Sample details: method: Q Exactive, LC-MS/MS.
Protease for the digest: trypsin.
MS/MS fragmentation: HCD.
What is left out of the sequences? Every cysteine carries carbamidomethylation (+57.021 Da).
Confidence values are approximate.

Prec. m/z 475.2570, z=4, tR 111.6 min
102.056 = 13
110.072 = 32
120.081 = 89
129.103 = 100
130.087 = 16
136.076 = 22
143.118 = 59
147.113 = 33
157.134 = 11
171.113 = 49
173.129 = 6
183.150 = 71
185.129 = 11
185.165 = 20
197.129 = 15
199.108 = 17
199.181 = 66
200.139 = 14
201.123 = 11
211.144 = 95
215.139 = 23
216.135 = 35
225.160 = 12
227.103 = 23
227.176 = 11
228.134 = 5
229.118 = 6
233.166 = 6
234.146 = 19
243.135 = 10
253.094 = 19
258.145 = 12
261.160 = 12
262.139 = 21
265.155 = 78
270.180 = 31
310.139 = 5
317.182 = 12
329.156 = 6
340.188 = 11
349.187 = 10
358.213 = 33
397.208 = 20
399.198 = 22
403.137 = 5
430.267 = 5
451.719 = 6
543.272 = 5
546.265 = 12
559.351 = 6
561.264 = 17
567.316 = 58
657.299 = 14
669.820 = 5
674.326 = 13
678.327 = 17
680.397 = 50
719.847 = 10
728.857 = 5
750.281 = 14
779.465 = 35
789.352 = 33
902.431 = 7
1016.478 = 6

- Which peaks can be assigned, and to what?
  102.056: immonium E; 110.072: immonium H; 120.081: immonium F; 129.103: y1-H2O; 130.087: y1-NH3; 147.113: y1; 199.181: a2; 227.176: b2; 262.139: y2; 317.182: internal SKT; 329.156: y5-NH3^2; 340.188: internal PEL; 399.198: y3; 430.267: internal LSKT; 451.719: y7^2; 546.265: y4; 567.316: internal PELNL; 657.299: y5-NH3; 669.820: y11-NH3^2; 674.326: y5; 678.327: y11^2; 719.847: y12-H2O^2; 728.857: y12^2; 789.352: y6; 902.431: y7; 1016.478: y8

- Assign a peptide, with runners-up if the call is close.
  * LLSKTPELNLDQFHDK	high

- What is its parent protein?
  Calnexin (CANX, P27824), residues 167 to 182.